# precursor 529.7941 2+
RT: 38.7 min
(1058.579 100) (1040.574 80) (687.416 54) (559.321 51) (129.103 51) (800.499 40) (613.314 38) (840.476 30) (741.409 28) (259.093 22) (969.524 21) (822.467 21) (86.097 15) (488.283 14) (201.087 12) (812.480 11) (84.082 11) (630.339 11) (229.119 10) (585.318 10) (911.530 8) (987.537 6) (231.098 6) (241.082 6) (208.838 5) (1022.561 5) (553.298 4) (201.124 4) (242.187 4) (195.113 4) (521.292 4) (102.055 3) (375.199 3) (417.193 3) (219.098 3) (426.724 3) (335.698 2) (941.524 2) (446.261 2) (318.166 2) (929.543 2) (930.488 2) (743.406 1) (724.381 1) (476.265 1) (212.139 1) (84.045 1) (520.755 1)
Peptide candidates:
- EEIKALREA	firm
PTMs: none | Precursor error: -3.0 ppm | Source protein: Spectrin alpha chain, non-erythrocytic 1 (SPTAN1, Q13813) | Position in protein: 2124-2132 | Taxon: Homo sapiens | Neutral mass: 1057.574 Da | Residues the ladder does not order: E8-A9
What each peak is:
84.045 → immonium E-H2O
84.082 → immonium K-NH3
86.097 → immonium L/I
102.055 → a1
201.087 → y2-H2O
219.098 → y2
231.098 → a2
241.082 → b2-H2O
242.187 → int(IK)
259.093 → b2
335.698 → y6-NH3++
375.199 → y3
476.265 → b8-H2O++
488.283 → y4
553.298 → b5-H2O
559.321 → y5
687.416 → y6
800.499 → y7
911.530 → y8-H2O
929.543 → y8
1058.579 → precursor

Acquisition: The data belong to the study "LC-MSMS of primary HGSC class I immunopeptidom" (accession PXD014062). Material from Homo sapiens was analysed. Conditions of this sample: material: ovarian tumor tissue; clinical group: high-grade serous ovarian carcinoma; extract: MHC class I immunoprecipitated peptides (W6/32). These are peptides measured without any protease digest. Instrument | Q Exactive HF.